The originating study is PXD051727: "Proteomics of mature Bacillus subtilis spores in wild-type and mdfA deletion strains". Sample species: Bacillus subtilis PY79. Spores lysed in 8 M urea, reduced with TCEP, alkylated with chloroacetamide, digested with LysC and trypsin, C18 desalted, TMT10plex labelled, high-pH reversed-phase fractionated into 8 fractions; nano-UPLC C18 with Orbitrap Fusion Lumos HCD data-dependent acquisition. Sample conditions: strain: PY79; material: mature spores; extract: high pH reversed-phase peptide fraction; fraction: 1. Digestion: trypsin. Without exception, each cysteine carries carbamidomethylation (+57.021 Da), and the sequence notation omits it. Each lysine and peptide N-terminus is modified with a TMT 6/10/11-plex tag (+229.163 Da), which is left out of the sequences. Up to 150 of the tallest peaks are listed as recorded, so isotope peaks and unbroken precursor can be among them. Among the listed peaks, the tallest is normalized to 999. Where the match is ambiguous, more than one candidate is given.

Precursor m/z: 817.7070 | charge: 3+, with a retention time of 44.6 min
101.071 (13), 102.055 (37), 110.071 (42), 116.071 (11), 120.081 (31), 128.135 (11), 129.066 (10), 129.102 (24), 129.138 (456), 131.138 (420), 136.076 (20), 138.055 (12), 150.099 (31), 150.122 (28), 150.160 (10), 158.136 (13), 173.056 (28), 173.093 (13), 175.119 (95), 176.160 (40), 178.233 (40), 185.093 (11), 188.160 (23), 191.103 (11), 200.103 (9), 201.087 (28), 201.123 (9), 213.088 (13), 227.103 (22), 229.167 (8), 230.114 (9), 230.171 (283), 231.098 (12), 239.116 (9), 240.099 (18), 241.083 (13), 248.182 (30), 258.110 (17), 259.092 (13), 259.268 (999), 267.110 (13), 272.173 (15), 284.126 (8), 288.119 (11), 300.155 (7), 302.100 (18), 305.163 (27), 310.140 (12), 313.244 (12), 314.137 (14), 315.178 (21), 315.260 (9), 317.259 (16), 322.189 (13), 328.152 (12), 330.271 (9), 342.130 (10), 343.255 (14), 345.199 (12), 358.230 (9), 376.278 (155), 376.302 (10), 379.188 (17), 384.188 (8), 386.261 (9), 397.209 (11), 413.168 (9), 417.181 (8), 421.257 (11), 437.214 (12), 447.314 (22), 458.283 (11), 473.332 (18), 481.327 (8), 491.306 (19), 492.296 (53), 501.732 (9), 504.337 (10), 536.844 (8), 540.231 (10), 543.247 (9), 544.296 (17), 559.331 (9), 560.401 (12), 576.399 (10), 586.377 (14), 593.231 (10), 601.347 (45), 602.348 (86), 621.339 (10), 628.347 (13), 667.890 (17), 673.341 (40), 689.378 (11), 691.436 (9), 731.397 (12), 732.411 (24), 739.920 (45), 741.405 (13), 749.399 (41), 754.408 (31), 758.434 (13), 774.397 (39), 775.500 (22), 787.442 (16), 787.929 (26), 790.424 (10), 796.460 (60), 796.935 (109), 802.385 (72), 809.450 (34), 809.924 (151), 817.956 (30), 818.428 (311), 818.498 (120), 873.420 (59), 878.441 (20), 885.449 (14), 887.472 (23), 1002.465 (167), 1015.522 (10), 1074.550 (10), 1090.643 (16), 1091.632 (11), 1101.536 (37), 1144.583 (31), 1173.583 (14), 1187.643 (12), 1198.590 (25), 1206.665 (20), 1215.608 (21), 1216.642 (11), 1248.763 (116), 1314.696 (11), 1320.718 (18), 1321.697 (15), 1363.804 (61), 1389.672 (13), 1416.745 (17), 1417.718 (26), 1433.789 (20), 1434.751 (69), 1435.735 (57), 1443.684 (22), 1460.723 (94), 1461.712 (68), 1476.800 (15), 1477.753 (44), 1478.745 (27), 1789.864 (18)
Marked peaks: 191.10 [y2], 358.23 [b1], 544.30 [b3], 673.34 [b4], 802.39 [b5], 873.42 [b6], 1002.47 [b7], 1101.54 [b8], 173.09 [y2-H2O], 101.07 [imm(Q)], 102.06 [imm(E)], 230.17 [tag ion], 128.14 [tag reporter], 129.14 [tag reporter], 131.14 [tag reporter]
Peptide: QGEEEAEVAEETAPETETTTA - highly likely
Modifications: only the fixed ones; Monoisotopic mass: 2450.1023 Da; Precursor error: -1.3 ppm; Cleavages seen: 8 of 20; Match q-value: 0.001; Protein match: Small ribosomal subunit protein uS2 (rpsB, P21464); Residues: 226-246; Measured neutral mass: 2450.099 Da; Stretches of unproven order: G2-E3, A9-T19, T20-A21